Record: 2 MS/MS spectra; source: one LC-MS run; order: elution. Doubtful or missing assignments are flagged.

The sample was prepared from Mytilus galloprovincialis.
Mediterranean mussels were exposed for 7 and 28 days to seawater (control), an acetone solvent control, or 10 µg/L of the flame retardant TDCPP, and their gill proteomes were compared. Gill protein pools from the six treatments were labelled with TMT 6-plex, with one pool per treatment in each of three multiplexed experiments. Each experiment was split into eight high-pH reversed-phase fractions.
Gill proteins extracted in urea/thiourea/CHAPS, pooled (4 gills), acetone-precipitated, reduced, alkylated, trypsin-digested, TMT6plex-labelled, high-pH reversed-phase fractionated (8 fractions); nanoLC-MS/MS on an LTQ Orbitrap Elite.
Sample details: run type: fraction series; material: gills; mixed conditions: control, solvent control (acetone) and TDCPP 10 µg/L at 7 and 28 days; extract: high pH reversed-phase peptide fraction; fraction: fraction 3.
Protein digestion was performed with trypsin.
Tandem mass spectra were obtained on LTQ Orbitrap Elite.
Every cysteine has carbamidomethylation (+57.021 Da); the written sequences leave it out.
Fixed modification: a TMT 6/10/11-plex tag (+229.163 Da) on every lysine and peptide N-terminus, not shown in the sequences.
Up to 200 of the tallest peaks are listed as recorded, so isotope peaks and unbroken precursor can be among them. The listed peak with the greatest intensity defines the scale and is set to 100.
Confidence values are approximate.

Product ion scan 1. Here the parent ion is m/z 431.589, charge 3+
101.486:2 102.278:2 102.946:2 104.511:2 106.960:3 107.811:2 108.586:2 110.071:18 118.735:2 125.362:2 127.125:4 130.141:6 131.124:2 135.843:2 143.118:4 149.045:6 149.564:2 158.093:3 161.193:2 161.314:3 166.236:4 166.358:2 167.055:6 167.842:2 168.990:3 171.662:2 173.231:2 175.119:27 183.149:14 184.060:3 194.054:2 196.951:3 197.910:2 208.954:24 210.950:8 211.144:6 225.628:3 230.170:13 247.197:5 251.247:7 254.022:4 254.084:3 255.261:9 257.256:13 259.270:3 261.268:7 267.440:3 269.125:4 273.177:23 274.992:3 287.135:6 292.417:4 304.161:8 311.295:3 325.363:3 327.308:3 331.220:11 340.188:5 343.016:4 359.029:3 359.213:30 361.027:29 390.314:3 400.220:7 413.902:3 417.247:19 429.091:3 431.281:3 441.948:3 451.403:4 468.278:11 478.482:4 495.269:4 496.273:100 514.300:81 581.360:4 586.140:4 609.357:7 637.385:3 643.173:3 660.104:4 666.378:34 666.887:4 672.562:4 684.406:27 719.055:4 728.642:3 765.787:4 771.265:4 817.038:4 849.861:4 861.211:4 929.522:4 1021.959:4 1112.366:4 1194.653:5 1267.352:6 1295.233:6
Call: unknown

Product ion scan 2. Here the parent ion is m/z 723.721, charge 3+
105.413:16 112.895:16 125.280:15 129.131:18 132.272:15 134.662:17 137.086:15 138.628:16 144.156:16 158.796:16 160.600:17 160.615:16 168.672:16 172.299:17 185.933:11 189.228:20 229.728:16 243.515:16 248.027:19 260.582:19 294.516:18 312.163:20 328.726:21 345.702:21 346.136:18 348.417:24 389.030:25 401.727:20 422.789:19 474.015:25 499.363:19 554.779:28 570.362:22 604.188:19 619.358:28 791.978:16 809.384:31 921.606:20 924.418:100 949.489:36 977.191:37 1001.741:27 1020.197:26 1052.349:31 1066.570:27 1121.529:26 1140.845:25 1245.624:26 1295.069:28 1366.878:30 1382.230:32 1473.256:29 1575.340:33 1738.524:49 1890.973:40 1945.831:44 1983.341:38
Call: TYDAEDPVVAFINEK (very low)
Matched peaks: 129.13 is tag reporter | 619.36 is y3 | 809.38 is b5 | 924.42 is b6